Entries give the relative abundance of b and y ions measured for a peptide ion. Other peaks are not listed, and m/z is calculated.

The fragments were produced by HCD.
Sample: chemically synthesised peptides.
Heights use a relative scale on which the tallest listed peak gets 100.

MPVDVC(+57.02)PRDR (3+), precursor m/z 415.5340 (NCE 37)
175.119 96 y1
290.146 9 y2
352.169 11 y5++
401.703 100 y6++
459.217 58 y7++
508.751 54 y8++
543.300 11 y4
557.277 23 y9++
703.330 5 y5

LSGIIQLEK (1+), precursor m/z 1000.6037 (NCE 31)
258.145 47 b3
371.229 100 b4
389.239 36 y3
484.313 35 b5
517.298 73 y4
612.372 60 b6
630.382 71 y5
725.456 33 b7
800.488 22 y7
887.520 15 y8

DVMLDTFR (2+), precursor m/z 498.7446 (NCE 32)
175.119 11 y1
215.103 43 b2
322.187 4 y2
346.143 9 b3
423.235 34 y3
538.262 49 y4
651.346 69 y5
782.387 100 y6

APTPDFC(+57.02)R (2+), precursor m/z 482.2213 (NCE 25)
169.097 24 b2
175.119 1 y1
270.145 22 b3
335.150 2 y2
347.652 33 y5++
398.176 18 y6++
446.703 33 y7++
482.225 76 b5
597.245 7 y4
694.298 100 y5
795.345 34 y6
892.398 3 y7

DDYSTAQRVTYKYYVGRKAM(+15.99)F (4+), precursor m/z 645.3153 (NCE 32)
166.086 11 y1
231.061 35 b2
313.122 3 y2
384.159 1 y3
394.124 7 b3
412.726 3 y7++
481.157 3 b4
494.258 3 y8++
575.789 13 y9++
599.987 2 y14+++
639.837 6 y10++
642.673 6 y15+++
666.352 17 y16+++
668.355 3 y5
700.035 46 y17+++
721.368 5 y11++
725.376 18 y6
729.046 100 y18+++
732.367 2 b18+++
756.047 3 b19+++
771.892 3 y12++
783.400 58 y19+++
821.427 3 y13++
821.742 5 y20+++
824.445 14 y7
987.508 16 y8
999.025 2 y16++
1093.065 2 y18++
1150.571 9 y9

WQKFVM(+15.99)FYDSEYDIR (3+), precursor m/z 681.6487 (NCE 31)
175.119 16 y1
288.203 97 y2
315.145 12 b2
403.230 9 y3
418.710 5 b6++
492.244 4 b7++
566.293 27 y4
590.309 6 b4
631.289 1 b9++
689.377 6 b5
695.336 17 y5
782.368 56 y6
836.412 9 b6
864.901 11 y13++
897.395 100 y7
928.930 3 y14++
983.481 8 b7
1060.458 29 y8
1146.544 1 b8
1207.527 17 y9
1261.571 1 b9
1354.562 1 y10

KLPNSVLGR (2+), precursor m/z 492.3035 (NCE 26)
175.119 1 y1
232.140 1 y2
242.186 15 b2
345.224 1 y3
371.714 48 y7++
428.256 8 y8++
531.325 4 y5
645.368 4 y6
742.421 100 y7
855.505 10 y8